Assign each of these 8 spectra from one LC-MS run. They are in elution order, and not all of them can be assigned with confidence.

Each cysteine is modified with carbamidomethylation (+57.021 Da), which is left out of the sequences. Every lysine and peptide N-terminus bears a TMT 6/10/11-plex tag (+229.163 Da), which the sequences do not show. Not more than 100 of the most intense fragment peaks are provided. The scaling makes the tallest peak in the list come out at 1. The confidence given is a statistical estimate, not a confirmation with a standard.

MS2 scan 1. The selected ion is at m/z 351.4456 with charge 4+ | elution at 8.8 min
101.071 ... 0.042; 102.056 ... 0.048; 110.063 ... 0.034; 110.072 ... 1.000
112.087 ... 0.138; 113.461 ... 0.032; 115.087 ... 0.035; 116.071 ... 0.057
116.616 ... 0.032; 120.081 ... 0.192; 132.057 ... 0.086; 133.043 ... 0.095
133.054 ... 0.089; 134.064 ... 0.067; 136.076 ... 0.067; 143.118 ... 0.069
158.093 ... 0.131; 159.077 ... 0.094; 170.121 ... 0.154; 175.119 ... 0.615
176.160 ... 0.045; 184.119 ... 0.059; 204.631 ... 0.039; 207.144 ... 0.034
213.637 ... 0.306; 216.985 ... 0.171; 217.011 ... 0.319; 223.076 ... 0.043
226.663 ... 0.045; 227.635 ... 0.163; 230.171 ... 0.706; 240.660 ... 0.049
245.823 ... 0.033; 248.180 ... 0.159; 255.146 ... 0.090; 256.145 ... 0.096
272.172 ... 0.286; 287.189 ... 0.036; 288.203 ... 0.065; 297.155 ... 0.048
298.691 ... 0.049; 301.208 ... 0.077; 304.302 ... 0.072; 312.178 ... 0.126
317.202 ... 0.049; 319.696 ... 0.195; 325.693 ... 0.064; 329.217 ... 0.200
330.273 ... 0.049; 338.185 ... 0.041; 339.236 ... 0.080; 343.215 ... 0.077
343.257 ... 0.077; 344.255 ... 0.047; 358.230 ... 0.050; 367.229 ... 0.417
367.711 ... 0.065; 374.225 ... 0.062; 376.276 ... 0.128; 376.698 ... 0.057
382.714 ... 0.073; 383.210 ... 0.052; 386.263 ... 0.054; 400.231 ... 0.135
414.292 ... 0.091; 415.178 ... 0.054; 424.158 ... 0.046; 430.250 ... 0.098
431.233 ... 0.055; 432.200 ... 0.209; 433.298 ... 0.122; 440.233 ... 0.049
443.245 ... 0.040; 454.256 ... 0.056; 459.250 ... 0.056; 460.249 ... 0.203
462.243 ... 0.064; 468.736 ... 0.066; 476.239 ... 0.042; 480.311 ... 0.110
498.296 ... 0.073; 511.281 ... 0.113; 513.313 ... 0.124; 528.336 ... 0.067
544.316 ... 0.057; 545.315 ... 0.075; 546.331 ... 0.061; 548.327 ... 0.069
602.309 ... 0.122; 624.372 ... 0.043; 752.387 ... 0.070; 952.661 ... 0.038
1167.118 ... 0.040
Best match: HVGDGGHIQPR isolated at M+1
Probability correct: 99%
Modifications: only the fixed ones | Residues the ladder does not order: G3-D4
Marked peaks:
- 101.071: immonium Q
- 110.072: immonium H
- 112.087: immonium R-17
- 158.093: y1-17
- 175.119: y1
- 184.119: b1^2
- 230.171: tag ion
- 255.146: y2-17
- 272.172: y2
- 297.155: b7^3
- 325.693: y5^2
- 339.236: a1
- 367.229: b1
- 376.698: b6^2
- 382.714: y7^2
- 383.210: y3-17
- 400.231: y3
- 468.736: y9^2
- 513.313: y4
- 752.387: b6

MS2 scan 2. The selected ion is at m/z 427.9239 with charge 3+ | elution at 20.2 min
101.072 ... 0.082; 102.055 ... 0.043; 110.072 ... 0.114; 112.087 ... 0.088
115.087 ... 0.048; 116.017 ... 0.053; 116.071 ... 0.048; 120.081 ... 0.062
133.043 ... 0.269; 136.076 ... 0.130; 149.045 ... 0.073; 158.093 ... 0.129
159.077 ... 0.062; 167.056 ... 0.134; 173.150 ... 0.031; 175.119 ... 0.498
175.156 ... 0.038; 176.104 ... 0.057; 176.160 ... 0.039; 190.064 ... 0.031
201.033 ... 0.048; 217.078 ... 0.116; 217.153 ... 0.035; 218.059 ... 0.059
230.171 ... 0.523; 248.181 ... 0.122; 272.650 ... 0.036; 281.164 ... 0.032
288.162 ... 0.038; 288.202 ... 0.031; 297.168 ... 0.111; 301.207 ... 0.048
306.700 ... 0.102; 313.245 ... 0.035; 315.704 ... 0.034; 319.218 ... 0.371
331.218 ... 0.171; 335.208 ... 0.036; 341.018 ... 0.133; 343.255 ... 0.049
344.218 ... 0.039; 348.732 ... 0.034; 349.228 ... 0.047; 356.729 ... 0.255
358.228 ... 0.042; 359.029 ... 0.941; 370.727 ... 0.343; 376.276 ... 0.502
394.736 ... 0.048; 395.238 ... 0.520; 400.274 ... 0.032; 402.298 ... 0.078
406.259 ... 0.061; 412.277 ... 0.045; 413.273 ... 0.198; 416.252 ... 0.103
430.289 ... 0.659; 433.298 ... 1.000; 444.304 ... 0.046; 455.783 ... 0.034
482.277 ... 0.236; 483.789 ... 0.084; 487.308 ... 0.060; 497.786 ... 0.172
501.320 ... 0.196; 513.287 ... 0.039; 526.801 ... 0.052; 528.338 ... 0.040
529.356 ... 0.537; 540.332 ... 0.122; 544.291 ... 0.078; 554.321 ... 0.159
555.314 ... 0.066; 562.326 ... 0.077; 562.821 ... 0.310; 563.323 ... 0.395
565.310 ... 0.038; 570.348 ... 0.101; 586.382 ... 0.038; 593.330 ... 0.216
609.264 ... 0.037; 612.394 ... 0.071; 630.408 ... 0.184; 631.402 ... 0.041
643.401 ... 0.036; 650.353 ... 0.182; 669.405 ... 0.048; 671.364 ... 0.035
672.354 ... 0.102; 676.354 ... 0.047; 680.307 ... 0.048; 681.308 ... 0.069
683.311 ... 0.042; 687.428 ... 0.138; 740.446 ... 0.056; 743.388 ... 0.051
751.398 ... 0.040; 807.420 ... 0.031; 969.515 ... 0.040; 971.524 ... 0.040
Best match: TVVTGCGK isolated at M+2
Probability correct: 99%
Modifications: only the fixed ones | Residues the ladder does not order: none
Marked peaks:
- 133.043: immonium C(cam)
- 217.153: y2^2
- 230.171: tag ion
- 297.168: y3^2
- 331.218: b1
- 376.276: y1
- 412.277: b2-18
- 430.289: b2
- 433.298: y2
- 529.356: b3
- 593.330: y3
- 612.394: b4-18
- 630.408: b4
- 650.353: y4
- 687.428: b5
- 751.398: y5

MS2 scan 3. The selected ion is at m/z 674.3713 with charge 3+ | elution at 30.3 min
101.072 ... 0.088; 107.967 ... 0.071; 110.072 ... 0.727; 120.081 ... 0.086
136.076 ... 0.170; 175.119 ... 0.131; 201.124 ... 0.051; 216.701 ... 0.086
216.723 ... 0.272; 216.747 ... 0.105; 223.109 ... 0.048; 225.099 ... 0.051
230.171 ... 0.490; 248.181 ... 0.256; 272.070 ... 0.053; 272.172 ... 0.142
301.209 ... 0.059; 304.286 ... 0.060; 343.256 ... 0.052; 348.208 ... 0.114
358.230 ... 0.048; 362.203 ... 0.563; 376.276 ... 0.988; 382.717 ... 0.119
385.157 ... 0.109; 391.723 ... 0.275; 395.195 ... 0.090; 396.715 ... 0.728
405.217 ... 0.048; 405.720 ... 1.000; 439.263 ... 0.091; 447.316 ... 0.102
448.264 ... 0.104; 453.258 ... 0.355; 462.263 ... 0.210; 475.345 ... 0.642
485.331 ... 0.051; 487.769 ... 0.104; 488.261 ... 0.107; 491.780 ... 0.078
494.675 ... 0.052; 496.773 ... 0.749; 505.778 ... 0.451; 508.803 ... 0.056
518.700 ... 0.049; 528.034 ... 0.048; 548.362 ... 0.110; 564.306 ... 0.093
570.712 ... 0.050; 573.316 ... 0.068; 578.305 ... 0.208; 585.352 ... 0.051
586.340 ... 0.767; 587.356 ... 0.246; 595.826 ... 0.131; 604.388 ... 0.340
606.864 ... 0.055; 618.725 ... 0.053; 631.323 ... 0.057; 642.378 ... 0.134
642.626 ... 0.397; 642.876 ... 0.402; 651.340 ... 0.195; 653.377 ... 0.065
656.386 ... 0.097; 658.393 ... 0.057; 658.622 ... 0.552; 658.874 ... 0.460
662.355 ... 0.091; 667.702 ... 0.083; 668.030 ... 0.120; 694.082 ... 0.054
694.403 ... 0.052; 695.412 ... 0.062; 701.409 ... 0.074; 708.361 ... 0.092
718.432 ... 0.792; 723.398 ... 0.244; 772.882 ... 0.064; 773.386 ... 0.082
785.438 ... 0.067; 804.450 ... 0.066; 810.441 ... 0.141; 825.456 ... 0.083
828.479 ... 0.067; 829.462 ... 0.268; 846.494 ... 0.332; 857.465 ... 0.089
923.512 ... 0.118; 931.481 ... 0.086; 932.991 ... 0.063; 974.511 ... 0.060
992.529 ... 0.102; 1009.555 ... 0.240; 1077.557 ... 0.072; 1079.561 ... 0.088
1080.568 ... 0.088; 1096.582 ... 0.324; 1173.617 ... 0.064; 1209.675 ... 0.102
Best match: AGLDHSLSYQNEVK isolated at M+2
Probability correct: 99%
Modifications: only the fixed ones | Residues the ladder does not order: L3-D4
Marked peaks:
- 101.072: immonium Q
- 110.072: immonium H
- 136.076: immonium Y
- 201.124: int SL
- 225.099: int HS
- 230.171: tag ion
- 301.209: b1
- 358.230: b2
- 362.203: b5^2
- 376.276: y1
- 396.715: b6-18^2
- 405.720: b6^2
- 453.258: b7-18^2
- 462.263: b7^2
- 475.345: y2
- 496.773: b8-18^2
- 505.778: b8^2
- 578.305: b9-18^2
- 586.340: b4
- 587.356: y3-17
- 604.388: y3
- 651.340: b10^2
- 667.702: precursor-18^3
- 668.030: precursor-17^3
- 701.409: y4-17
- 708.361: b11^2
- 718.432: y4
- 723.398: b5
- 772.882: b12^2
- 773.386: b12^2 M+1
- 828.479: y5-18
- 829.462: y5-17
- 846.494: y5
- 923.512: b7
- 1009.555: y6
- 1079.561: y7-17
- 1080.568: y7-17 M+1
- 1096.582: y7
- 1173.617: b9
- 1209.675: y8

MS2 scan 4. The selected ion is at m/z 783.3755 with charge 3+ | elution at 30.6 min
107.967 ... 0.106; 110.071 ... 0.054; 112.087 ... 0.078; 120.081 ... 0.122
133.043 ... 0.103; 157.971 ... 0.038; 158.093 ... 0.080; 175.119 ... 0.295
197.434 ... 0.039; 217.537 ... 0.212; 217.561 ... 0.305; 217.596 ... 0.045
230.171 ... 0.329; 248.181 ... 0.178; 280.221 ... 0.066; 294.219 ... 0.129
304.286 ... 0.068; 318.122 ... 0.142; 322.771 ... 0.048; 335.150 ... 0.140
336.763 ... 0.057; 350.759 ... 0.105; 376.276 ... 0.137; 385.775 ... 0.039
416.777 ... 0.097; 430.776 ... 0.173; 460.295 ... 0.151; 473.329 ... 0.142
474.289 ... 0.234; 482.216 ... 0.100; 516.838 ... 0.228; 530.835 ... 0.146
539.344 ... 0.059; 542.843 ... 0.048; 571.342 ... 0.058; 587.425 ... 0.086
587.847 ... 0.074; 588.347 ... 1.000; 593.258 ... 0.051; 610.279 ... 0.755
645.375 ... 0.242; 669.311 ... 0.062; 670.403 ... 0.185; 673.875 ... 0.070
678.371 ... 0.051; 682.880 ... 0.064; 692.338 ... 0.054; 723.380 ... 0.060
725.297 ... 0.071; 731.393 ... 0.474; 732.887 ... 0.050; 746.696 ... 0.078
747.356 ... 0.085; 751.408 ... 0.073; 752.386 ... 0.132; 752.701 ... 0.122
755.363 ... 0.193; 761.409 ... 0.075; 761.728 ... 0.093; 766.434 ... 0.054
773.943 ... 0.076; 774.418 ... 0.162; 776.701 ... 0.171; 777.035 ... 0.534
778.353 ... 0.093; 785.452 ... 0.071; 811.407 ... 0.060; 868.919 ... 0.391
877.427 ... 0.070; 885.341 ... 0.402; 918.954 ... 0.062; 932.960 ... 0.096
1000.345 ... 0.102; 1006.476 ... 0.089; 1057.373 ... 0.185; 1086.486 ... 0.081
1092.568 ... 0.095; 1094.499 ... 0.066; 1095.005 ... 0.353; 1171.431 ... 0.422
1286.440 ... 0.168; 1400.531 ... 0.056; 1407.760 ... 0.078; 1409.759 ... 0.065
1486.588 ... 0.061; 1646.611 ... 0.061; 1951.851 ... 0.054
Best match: KLCSLDNGDCDQFCR isolated at M+2
Probability correct: 99%
Modifications: only the fixed ones | Residues the ladder does not order: none
Marked peaks:
- 112.087: immonium R-17
- 120.081: immonium F
- 133.043: immonium C(cam)
- 158.093: y1-17
- 175.119: y1
- 230.171: tag ion
- 294.219: b1^2
- 318.122: y2-17
- 335.150: y2
- 350.759: b2^2
- 430.776: b3^2
- 474.289: b4^2
- 482.216: y3
- 530.835: b5^2
- 587.425: b1
- 588.347: b6^2
- 593.258: y4-17
- 610.279: y4
- 645.375: b7^2
- 673.875: b8^2
- 725.297: y5
- 731.393: b9^2
- 776.701: precursor-18^3
- 777.035: precursor-17^3
- 811.407: b10^2
- 868.919: b11^2
- 885.341: y6
- 932.960: b12^2
- 1000.345: y7
- 1006.476: b13^2
- 1057.373: y8
- 1086.486: b14^2
- 1171.431: y9
- 1286.440: y10
- 1486.588: y12
- 1646.611: y13

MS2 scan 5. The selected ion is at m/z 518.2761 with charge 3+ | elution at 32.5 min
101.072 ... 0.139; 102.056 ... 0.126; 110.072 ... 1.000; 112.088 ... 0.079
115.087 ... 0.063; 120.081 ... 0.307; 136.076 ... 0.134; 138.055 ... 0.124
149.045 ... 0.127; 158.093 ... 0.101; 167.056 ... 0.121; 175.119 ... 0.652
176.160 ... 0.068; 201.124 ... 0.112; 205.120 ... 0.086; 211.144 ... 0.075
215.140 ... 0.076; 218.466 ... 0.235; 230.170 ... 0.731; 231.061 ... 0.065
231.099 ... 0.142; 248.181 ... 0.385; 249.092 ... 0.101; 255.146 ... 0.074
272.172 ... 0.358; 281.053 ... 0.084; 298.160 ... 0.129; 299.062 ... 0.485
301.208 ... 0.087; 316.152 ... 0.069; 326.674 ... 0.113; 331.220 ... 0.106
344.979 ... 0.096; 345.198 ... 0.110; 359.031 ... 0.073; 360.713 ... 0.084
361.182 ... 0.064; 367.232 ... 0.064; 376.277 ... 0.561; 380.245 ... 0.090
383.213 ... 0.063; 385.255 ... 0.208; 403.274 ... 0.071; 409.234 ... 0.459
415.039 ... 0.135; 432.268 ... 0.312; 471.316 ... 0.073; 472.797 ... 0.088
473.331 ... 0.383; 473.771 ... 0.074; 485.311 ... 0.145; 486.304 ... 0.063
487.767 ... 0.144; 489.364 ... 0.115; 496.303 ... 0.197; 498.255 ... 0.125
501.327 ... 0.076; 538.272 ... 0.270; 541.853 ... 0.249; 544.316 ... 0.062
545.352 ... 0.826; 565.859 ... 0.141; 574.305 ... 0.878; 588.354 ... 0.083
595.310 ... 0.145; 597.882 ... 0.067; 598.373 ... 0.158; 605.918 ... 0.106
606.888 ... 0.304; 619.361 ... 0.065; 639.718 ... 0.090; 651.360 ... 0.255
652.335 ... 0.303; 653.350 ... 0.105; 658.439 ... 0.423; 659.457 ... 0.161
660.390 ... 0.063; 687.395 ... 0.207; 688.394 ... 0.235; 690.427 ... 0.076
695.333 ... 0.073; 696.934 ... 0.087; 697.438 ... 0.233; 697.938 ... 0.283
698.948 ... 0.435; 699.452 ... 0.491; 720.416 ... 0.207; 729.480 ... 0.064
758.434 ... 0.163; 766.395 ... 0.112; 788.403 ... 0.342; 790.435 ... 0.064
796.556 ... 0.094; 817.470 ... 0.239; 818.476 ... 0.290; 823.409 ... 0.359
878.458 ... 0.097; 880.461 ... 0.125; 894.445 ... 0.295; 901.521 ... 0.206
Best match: TLNN[Deamidated]DLGPHWR
Probability correct: 15%
Runners-up: TLN[Deamidated]NDLGPHWR 15%
Marked peaks under the best match:
- 110.072: immonium H
- 112.088: immonium R-17
- 158.093: y1-17
- 175.119: y1
- 230.170: tag ion
- 298.160: y4^2
- 326.674: y5^2
- 331.220: b1
- 383.213: y6^2
- 498.255: y3
- 595.310: y4
- 652.335: y5
- 788.403: b5

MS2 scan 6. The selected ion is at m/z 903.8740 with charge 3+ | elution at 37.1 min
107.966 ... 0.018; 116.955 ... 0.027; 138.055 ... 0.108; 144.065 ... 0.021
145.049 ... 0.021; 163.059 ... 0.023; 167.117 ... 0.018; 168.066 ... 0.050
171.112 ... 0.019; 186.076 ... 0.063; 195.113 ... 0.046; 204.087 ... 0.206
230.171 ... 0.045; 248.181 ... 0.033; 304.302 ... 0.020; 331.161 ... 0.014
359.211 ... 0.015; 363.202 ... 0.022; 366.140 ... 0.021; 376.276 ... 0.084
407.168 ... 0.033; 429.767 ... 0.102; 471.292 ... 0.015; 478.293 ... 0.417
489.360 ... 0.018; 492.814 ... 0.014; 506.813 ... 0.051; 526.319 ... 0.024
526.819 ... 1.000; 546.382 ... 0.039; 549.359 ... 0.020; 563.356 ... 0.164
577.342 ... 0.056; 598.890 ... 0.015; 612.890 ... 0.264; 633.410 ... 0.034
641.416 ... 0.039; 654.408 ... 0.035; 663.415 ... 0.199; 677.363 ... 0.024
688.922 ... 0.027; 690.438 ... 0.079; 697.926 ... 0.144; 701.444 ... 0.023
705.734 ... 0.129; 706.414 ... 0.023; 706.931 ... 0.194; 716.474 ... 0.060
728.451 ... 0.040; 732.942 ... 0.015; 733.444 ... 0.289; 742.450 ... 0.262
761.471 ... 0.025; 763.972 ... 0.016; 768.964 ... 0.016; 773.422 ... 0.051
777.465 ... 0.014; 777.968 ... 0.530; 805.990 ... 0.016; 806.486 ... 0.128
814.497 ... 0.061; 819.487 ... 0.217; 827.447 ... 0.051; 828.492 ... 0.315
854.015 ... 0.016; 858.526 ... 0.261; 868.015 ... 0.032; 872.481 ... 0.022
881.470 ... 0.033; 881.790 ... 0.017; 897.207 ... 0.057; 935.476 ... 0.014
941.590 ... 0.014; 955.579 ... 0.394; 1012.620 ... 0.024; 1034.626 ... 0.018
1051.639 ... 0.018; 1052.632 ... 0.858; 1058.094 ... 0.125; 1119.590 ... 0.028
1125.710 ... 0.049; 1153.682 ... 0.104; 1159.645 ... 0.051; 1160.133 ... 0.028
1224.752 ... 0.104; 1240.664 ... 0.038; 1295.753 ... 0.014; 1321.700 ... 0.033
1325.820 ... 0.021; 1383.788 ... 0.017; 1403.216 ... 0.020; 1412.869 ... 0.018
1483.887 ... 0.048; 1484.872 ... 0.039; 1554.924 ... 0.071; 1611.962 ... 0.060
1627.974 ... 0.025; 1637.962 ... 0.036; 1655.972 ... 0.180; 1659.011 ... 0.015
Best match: EKPQALVTSAATPPPAGSGIK isolated at M+2
Probability correct: 99%
Modifications: only the fixed ones | Residues the ladder does not order: P3-Q4
Marked peaks:
- 167.117: int PP-28
- 171.112: int GI
- 195.113: int PP
- 230.171: tag ion
- 331.161: int TSAA
- 359.211: b1
- 363.202: int PPPA
- 376.276: y1
- 429.767: y7^2
- 471.292: b4^2
- 478.293: y8^2
- 489.360: y2
- 506.813: b5^2
- 526.819: y9^2
- 546.382: y3
- 563.356: b6^2
- 577.342: y10^2
- 612.890: b7^2
- 633.410: y4
- 654.408: b8-18^2
- 663.415: b8^2
- 690.438: y5
- 697.926: b9-18^2
- 706.931: b9^2
- 716.474: b2
- 733.444: b10-18^2
- 742.450: b10^2
- 761.471: y6
- 768.964: b11-18^2
- 777.968: b11^2
- 819.487: b12-18^2
- 828.492: b12^2
- 858.526: y7
- 868.015: b13-18^2
- 897.207: precursor-18^3
- 941.590: b4
- 955.579: y8
- 1012.620: b5
- 1034.626: y9-18
- 1052.632: y9
- 1125.710: b6
- 1153.682: y10
- 1295.753: y12
- 1325.820: b8
- 1483.887: b10
- 1554.924: b11
- 1627.974: a12
- 1637.962: b12-18
- 1655.972: b12

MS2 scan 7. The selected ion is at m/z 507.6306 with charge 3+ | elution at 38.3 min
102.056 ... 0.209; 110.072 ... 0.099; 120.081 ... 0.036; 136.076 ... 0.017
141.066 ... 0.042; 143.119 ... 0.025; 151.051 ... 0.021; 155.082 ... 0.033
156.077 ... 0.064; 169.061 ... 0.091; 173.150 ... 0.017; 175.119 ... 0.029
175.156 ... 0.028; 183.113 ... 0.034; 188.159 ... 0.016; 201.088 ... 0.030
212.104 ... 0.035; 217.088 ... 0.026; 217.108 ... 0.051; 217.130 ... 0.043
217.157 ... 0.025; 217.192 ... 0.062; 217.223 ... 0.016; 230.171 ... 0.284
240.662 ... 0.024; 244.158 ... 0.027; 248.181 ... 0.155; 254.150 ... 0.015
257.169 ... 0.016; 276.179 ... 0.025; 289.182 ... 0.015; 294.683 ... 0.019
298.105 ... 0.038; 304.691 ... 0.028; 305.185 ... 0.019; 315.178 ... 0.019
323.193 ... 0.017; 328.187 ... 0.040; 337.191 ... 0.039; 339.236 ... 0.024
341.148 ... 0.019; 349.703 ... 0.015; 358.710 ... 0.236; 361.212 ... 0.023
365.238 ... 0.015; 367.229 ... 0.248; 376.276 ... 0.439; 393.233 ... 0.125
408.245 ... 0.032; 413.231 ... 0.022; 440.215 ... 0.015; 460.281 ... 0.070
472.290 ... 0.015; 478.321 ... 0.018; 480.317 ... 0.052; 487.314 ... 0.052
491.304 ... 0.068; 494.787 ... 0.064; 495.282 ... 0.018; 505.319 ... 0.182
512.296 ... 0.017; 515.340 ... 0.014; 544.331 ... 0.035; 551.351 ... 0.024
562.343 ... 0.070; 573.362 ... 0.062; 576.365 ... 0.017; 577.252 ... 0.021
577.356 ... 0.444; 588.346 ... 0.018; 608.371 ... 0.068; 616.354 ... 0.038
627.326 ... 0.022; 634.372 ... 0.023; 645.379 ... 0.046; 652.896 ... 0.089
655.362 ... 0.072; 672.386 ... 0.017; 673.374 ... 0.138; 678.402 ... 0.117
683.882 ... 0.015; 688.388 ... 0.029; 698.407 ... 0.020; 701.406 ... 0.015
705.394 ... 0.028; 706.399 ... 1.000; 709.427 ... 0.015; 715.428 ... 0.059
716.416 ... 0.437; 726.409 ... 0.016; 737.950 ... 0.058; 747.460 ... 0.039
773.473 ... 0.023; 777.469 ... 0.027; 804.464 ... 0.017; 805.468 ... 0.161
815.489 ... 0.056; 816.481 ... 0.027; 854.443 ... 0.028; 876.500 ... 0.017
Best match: no peptide assigned

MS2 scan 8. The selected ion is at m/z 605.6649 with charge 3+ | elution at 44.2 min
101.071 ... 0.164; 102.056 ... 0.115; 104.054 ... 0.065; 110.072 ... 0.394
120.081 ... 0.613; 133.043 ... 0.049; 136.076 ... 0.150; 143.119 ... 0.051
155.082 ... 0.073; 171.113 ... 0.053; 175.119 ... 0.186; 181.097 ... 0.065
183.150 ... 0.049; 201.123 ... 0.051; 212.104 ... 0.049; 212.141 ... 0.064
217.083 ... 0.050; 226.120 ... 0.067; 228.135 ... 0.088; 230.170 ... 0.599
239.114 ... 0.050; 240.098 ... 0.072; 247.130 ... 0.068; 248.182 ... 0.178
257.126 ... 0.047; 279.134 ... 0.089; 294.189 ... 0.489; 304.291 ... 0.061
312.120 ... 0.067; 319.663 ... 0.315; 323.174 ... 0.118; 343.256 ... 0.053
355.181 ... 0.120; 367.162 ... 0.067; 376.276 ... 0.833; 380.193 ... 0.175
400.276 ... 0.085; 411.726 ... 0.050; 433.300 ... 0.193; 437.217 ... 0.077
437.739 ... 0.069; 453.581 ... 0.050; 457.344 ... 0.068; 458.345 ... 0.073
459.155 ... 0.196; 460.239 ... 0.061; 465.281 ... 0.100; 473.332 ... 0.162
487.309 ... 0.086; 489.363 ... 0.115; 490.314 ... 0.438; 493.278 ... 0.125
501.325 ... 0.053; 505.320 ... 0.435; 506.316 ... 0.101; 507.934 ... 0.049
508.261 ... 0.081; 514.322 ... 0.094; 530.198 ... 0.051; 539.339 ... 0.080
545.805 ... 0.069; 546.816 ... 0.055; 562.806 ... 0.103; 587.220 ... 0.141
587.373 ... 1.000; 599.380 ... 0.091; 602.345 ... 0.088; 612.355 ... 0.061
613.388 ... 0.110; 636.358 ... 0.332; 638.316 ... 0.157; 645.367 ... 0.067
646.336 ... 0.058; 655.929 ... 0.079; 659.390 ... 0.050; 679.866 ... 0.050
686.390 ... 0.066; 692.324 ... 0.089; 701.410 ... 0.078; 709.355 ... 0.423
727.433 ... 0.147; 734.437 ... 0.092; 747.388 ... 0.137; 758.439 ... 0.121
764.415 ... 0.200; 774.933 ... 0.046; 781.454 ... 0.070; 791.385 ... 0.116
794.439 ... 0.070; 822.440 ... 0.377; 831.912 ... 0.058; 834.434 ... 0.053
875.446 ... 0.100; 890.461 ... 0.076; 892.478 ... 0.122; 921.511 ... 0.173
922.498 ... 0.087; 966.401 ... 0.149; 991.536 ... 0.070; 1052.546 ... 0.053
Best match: FNM[Oxidation]ALVQQMEK isolated at M+2
Probability correct: 99%
Modifications: oxidation on M3 | Residues the ladder does not order: F1-M3
Marked peaks:
- 101.071: immonium Q
- 102.056: immonium E
- 104.054: immonium M
- 120.081: immonium F
- 230.170: tag ion
- 376.276: y1
- 437.739: y5-18^2
- 487.309: y2-18
- 505.320: y2
- 636.358: y3
- 638.316: b3
- 692.324: b4-17
- 709.355: b4
- 747.388: y4-17
- 758.439: b5-64
- 764.415: y4
- 794.439: a5
- 822.440: b5
- 875.446: y5-17
- 892.478: y5
- 921.511: b6
- 991.536: y6

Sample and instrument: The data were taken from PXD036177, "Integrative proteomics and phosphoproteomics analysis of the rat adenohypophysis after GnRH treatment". The sample material stems from Rattus norvegicus. The digestion used trypsin. Spectra were acquired by HCD fragmentation; the instrument was Q Exactive HF.